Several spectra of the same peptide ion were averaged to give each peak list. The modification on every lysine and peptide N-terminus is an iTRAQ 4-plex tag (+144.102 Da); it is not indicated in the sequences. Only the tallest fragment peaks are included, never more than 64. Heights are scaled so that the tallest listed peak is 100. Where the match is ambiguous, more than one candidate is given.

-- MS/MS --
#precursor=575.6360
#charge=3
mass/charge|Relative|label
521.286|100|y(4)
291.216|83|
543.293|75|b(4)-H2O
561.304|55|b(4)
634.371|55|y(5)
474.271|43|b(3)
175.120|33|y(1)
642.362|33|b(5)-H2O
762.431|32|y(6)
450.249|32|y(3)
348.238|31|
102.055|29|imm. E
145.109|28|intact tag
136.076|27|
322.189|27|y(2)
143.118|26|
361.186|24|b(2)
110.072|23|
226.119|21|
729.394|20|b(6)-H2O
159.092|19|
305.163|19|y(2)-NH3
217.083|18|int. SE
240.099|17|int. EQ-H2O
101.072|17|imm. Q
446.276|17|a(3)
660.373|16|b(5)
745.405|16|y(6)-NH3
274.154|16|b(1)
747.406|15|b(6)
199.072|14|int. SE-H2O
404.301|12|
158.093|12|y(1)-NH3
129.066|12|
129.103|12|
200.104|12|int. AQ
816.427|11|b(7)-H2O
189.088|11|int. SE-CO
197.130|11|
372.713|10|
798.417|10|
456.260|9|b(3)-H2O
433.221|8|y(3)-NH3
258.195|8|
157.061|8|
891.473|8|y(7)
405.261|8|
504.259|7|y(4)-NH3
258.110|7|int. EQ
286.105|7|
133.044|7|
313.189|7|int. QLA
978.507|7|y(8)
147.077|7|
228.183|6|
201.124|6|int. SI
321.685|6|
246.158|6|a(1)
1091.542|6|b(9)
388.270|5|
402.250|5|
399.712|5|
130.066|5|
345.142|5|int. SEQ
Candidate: ESISVSSEQLAQFR
Reliability: 99%
Lower-ranked matches: none
Explained intensity: 70% | Bonds covered: 13 of 13 | Residues the ladder does not order: none

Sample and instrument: The sample is from Plasmodium falciparum. Method used for fragmentation: HCD.